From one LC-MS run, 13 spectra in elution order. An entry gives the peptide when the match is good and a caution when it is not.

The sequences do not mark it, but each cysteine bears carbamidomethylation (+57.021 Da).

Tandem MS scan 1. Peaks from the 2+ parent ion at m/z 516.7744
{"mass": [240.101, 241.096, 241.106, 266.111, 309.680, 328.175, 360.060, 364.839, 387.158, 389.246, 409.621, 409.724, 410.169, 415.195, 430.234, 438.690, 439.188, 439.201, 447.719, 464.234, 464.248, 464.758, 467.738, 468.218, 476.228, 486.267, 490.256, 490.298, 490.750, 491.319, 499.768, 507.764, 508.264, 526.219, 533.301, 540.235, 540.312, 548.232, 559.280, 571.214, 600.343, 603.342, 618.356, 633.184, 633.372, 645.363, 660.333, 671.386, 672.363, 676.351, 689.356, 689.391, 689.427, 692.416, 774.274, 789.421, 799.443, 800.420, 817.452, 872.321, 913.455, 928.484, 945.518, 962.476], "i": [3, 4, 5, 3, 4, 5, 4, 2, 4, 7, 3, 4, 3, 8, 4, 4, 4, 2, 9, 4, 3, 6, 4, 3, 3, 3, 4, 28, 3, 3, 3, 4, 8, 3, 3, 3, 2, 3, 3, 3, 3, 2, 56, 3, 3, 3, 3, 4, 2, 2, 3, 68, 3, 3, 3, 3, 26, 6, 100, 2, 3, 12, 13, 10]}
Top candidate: SQQKDWLK
Confidence in the match: doubtful, 25%
Alternatives: n/a
Measured neutral mass: 1031.534 Da
Fragment ions: {"y6": 817.452, "y5": 689.391, "y6-H2O": 799.443, "y7": 945.518, "y7-NH3": 928.484, "int. DWL": 415.195, "prec-NH3^2": 508.264, "y6-NH3": 800.420, "y5-H2O": 671.386, "prec-H2O^2": 507.764, "y7-H2O^2": 464.248, "y5-NH3": 672.363}

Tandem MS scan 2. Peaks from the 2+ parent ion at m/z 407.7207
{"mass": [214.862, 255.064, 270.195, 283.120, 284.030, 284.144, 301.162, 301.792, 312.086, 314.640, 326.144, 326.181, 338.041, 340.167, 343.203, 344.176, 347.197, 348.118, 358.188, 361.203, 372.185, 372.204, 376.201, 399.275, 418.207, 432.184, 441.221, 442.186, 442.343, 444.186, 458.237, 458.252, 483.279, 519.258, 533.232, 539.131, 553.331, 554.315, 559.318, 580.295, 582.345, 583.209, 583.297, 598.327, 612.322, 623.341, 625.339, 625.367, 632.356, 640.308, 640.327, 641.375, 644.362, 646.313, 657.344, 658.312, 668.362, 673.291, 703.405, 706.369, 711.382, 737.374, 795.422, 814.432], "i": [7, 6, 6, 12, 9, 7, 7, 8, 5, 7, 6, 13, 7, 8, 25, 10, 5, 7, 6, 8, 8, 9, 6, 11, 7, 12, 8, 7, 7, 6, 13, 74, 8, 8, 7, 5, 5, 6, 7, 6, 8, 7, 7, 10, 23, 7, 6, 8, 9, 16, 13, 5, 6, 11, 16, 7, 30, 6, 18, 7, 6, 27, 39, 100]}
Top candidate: no reliable match
Measured neutral mass: 813.427 Da

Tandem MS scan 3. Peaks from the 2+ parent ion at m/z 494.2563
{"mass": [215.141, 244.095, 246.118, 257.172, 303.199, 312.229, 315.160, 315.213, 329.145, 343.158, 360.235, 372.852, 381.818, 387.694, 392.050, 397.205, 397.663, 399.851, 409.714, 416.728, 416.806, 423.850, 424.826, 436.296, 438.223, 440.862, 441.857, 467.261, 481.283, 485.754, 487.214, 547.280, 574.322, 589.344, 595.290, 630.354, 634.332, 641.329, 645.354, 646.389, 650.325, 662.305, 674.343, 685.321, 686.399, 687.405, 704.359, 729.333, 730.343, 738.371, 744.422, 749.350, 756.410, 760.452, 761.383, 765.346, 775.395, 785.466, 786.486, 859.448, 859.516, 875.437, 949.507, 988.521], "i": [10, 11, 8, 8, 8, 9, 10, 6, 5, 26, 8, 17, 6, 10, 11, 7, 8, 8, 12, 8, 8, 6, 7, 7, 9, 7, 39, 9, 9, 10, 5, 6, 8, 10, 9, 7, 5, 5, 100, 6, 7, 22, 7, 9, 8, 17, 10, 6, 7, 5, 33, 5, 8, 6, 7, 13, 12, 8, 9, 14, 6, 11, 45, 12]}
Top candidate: GADVGGDLVGK
Confidence in the match: tentative, 45%
Alternatives: n/a
Measured neutral mass: 986.498 Da
Fragment ions: {"y7": 645.354, "y8": 744.422, "b4": 343.158, "y9": 859.448, "b3": 244.095, "prec-NH3^2": 485.754, "b8": 685.321, "y3": 303.199, "int. DVGG": 329.145}

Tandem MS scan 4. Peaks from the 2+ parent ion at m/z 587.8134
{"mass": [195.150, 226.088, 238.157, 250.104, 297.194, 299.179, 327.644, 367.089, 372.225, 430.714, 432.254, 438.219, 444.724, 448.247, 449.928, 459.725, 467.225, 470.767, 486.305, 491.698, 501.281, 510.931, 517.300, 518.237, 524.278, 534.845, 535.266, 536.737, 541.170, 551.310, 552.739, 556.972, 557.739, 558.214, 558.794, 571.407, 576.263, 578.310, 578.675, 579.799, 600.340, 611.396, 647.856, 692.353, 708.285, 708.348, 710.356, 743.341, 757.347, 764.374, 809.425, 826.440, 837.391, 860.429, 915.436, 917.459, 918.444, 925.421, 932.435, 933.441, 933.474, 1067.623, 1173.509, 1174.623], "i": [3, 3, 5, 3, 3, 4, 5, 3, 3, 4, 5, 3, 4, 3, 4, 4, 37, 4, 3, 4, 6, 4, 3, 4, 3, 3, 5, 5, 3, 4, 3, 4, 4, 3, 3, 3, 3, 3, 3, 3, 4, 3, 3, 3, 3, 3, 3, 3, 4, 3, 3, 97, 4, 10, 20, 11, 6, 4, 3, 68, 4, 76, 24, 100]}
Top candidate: unidentified
Measured neutral mass: 1173.612 Da

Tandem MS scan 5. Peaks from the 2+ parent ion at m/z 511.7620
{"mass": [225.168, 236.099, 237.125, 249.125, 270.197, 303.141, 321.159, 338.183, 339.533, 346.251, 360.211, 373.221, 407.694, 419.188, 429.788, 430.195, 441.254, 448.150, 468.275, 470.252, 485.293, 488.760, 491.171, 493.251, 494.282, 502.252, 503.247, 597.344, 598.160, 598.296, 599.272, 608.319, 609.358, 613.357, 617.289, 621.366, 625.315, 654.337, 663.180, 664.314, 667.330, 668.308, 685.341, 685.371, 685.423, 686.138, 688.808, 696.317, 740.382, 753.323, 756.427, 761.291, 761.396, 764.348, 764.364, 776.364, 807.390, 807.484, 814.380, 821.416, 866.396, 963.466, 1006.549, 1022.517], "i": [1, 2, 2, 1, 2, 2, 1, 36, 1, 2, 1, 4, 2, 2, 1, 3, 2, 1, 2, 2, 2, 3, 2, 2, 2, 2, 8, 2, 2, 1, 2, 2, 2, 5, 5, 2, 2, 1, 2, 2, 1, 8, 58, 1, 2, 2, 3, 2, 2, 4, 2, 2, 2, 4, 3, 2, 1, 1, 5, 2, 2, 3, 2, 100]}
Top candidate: no confident match
Measured neutral mass: 1021.509 Da

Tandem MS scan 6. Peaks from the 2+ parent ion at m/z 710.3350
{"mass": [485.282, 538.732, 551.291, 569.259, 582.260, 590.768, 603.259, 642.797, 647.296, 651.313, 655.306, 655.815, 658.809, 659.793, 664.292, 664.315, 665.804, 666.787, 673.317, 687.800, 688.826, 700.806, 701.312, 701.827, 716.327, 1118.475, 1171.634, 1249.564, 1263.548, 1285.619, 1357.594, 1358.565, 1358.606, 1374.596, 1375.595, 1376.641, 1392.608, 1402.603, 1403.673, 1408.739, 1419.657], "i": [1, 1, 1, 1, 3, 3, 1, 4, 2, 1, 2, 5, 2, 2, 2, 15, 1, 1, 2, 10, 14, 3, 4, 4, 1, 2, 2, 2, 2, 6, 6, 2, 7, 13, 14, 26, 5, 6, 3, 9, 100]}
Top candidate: unknown
Measured neutral mass: 1418.655 Da

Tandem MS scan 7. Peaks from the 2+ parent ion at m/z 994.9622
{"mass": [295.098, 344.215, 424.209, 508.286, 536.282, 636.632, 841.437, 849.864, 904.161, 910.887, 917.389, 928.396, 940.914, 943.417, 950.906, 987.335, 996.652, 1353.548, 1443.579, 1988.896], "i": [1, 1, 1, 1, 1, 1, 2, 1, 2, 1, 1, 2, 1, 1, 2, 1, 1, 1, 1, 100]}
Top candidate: no confident match
Measured neutral mass: 1987.910 Da

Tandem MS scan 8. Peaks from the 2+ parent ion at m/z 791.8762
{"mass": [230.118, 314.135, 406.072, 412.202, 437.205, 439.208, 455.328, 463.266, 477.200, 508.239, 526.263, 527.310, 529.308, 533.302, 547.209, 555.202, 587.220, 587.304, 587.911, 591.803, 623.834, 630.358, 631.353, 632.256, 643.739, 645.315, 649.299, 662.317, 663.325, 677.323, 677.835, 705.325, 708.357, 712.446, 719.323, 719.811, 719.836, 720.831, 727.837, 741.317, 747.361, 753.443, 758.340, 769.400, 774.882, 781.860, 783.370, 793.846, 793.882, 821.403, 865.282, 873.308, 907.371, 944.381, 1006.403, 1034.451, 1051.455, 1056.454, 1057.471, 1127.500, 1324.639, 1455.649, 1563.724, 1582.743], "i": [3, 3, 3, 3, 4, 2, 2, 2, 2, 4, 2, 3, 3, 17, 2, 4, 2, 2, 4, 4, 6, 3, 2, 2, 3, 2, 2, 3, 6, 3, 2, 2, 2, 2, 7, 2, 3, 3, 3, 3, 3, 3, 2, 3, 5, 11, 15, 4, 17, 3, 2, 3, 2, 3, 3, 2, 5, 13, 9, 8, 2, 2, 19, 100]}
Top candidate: unassigned
Measured neutral mass: 1581.738 Da

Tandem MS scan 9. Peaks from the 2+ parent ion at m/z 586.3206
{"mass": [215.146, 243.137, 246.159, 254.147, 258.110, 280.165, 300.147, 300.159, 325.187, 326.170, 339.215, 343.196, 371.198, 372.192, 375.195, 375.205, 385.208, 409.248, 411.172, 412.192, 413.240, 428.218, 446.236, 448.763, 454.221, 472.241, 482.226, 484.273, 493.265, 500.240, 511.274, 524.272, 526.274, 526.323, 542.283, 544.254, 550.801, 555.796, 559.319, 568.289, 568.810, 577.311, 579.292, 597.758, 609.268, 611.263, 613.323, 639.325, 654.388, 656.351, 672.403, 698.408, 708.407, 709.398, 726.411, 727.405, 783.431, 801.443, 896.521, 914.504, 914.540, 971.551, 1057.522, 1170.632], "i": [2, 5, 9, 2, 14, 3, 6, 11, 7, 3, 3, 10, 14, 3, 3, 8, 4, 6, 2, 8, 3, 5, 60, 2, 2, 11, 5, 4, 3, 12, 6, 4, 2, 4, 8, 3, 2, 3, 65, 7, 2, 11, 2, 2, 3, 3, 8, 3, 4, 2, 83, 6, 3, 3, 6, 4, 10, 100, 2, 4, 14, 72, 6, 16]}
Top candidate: unassigned
Measured neutral mass: 1170.627 Da

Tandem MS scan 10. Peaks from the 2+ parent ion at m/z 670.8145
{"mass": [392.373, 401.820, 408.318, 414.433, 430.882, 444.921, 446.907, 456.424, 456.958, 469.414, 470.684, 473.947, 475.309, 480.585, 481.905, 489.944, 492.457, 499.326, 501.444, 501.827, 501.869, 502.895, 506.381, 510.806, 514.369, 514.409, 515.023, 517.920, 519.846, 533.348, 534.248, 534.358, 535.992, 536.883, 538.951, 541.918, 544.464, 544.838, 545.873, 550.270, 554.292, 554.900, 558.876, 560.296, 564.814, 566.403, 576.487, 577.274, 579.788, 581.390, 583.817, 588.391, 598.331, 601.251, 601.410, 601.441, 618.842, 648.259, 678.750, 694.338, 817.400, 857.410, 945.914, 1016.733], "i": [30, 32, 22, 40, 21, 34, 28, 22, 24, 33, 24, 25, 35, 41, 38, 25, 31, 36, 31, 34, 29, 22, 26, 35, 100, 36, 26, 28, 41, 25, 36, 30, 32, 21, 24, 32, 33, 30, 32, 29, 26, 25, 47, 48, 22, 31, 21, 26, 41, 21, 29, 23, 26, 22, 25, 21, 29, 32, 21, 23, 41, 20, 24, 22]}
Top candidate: no peptide assigned
Measured neutral mass: 1339.614 Da

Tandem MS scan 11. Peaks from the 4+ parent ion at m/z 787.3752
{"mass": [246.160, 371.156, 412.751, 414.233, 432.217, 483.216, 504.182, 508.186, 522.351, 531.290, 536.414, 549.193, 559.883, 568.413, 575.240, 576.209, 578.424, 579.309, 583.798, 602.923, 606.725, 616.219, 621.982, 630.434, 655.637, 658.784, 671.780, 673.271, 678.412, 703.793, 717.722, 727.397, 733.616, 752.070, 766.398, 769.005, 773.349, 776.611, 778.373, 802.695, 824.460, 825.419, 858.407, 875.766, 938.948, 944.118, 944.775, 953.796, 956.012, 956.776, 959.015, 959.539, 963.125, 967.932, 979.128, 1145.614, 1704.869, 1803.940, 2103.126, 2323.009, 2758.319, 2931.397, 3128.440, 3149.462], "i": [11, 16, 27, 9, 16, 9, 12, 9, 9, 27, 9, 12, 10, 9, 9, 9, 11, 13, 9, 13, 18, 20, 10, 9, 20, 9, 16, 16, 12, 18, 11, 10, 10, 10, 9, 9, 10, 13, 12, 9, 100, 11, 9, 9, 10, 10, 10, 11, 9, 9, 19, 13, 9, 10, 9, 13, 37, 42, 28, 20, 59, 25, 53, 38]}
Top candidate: not identified
Measured neutral mass: 3145.472 Da

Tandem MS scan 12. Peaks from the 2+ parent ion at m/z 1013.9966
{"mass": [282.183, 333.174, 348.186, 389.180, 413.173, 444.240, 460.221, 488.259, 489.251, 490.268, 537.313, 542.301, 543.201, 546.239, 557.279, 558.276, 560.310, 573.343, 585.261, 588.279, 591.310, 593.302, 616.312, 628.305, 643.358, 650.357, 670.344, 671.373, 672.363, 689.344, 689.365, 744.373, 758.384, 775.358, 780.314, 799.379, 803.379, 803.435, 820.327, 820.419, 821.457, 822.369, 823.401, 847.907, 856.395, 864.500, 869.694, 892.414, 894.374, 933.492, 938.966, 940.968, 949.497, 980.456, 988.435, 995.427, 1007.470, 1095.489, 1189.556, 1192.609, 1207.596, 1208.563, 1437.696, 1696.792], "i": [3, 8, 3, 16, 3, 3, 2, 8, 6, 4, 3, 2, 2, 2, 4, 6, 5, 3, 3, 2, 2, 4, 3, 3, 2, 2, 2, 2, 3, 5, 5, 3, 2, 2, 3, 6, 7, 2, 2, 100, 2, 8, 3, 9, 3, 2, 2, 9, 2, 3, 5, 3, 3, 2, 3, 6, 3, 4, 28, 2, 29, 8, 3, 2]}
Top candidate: unassigned
Measured neutral mass: 2025.979 Da

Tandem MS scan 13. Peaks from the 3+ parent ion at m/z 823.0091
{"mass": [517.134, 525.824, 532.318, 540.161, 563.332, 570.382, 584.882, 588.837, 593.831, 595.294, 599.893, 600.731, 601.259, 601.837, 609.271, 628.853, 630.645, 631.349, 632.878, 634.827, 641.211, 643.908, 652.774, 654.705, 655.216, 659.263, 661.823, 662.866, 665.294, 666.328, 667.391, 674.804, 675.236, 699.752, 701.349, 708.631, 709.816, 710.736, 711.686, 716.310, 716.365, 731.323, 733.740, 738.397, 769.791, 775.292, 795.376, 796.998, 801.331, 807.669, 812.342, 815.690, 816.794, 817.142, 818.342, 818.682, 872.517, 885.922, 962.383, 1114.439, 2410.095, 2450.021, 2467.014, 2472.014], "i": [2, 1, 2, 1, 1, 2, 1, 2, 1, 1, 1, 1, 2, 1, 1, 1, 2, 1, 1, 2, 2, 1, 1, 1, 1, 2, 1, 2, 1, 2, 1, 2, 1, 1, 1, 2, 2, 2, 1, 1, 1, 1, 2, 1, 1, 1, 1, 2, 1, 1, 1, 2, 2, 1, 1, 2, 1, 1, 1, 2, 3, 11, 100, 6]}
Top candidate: no confident match
Measured neutral mass: 2466.005 Da

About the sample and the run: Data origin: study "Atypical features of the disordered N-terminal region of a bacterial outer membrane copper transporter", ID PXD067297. The sample comes from Caulobacter vibrioides NA1000. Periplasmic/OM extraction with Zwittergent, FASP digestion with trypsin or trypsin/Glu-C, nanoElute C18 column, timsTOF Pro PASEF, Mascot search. For digestion, trypsin was used. MS/MS acquired on timsTOF Pro.